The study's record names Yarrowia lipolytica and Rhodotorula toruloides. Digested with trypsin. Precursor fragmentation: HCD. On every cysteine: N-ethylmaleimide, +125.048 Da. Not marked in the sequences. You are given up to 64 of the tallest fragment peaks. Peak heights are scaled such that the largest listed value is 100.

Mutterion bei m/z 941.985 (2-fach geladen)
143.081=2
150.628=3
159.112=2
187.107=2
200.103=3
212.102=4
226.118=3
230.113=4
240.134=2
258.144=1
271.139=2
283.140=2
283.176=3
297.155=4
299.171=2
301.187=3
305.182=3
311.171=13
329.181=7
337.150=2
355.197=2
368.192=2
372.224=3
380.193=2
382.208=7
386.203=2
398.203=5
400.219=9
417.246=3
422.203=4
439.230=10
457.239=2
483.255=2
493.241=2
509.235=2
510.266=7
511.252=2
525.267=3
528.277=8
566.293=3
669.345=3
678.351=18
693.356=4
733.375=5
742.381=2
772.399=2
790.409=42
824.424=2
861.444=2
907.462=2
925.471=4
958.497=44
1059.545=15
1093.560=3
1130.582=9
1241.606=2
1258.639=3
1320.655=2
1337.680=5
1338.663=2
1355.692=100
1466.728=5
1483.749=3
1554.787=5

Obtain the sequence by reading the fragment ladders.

From precursor m/z 941.985 and charge 2+, the neutral mass comes to 1881.955 Da.

y ions in order from the C-terminus, measured from water plus a proton (19.018):
y? 305.182: +286.164 = a gap, left open
y? 525.267: +220.085 = possibly G + Y
y? 693.356: +168.089 = possibly A + P
y? 790.409: +97.053 = P
y? 861.444: +71.035 = A
y? 958.497: +97.053 = P
y? 1059.545: +101.048 = T
y? 1130.582: +71.037 = A
y? 1258.639: +128.057 = Q
y? 1355.692: +97.053 = P
y? 1483.749: +128.057 = Q
y? 1554.787: +71.038 = A
Going from the last y ion to the whole peptide (MH+): 328.18 = a gap, left open

b ions: N-terminus first, starting mass one proton (1.007):
b2 143.081: +142.074 = maybe A + A
b3 230.113: +87.032 = S
b4 329.181: +99.068 = V
b5 400.219: +71.038 = A
b6 528.277: +128.058 = Q
b? 824.424: +296.147 = a gap, left open
b? 925.471: +101.047 = T
b? 1093.560: +168.089 = possibly A + P

Combined: (142.074 Da)SVAQPQATPAP(168.089 Da)(220.085 Da)(286.164 Da). These steps give only the mass of each gap.

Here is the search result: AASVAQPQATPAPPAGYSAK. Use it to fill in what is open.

142.074 Da is AA, whose residues add up to 142.074.
168.089 Da is PA, whose residues add up to 168.090.
220.085 Da is GY, whose residues add up to 220.085.
286.164 Da is SAK, whose residues add up to 286.164.
Total: 1881.958 Da calculated, 1881.955 Da from the precursor.

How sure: confident
Marked peaks:
  143.081 b2
  159.112 SV-CO internal
  187.107 SV internal
  200.103 AQ internal
  212.102 b3-H2O
  226.118 QP internal
  230.113 b3
  240.134 ASV-H2O internal
  258.144 ASV internal
  297.155 AQP internal
  299.171 VAQ internal
  301.187 a4
  305.182 y3
  311.171 b4-H2O
  329.181 b4
  372.224 a5
  382.208 b5-H2O
  386.203 SVAQ internal
  398.203 PQAT internal
  400.219 b5
  510.266 b6-H2O
  511.252 b6-NH3
  525.267 y5
  528.277 b6
  566.293 PQATPA internal
  669.345 y14-H2O++
  678.351 y14++
  693.356 y7
  733.375 y15-H2O++
  742.381 y15++
  772.399 y8-H2O
  790.409 y8
  824.424 b9
  861.444 y9
  907.462 b10-H2O
  925.471 b10
  958.497 y10
  1059.545 y11
  1093.560 b12
  1130.582 y12
  1241.606 y13-NH3
  1258.639 y13
  1337.680 y14-H2O
  1338.663 y14-NH3
  1355.692 y14
  1466.728 y15-NH3
  1483.749 y15
  1554.787 y16